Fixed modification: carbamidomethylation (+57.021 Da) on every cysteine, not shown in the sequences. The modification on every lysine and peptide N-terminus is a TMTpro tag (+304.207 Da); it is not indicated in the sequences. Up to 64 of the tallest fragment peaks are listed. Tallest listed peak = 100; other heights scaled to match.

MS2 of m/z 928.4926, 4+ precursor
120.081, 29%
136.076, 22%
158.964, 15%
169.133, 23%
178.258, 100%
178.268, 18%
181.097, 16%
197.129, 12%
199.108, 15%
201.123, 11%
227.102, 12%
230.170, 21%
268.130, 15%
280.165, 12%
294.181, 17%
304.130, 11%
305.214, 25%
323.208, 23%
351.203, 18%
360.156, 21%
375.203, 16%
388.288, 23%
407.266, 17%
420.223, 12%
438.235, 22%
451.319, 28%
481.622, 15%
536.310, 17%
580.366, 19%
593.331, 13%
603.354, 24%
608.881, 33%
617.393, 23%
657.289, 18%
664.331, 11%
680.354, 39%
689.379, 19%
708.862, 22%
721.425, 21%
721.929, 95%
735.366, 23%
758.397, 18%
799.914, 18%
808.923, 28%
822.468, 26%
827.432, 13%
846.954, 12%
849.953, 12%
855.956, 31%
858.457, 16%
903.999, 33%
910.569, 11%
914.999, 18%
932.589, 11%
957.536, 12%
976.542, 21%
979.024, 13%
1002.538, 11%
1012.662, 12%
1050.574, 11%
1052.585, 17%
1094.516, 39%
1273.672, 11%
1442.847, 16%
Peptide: VRDGPQWTDGVTVLQYVDGDLCPDKIR
Conf.: 90%
Calculated monoisotopic mass: 3709.9383 Da | Precursor mass error: +0.8 ppm | Cleavages seen: 11 of 26 | Protein match: Cation-independent mannose-6-phosphate receptor (Igf2r, Q07113) | Organism: Mus musculus | Measured neutral mass: 3709.941 Da
Peak identities: 136.076: immonium Y, 305.214: whole tag, 603.354: y7++, 680.354: b9++, 689.379: y9++, 708.862: b10++, 758.397: b11++, 799.914: b12-H2O++, 808.923: b12++, 858.457: b13++, 914.999: b14++, 932.589: y5+, 957.536: b6+, 979.024: b15++

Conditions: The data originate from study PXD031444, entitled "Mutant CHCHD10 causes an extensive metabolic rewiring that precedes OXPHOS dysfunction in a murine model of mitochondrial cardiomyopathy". Material from Mus musculus was analysed. Sample details: material: heart. Digested with trypsin. The fragmentation method was HCD, and the measurements were made on Orbitrap Fusion Lumos.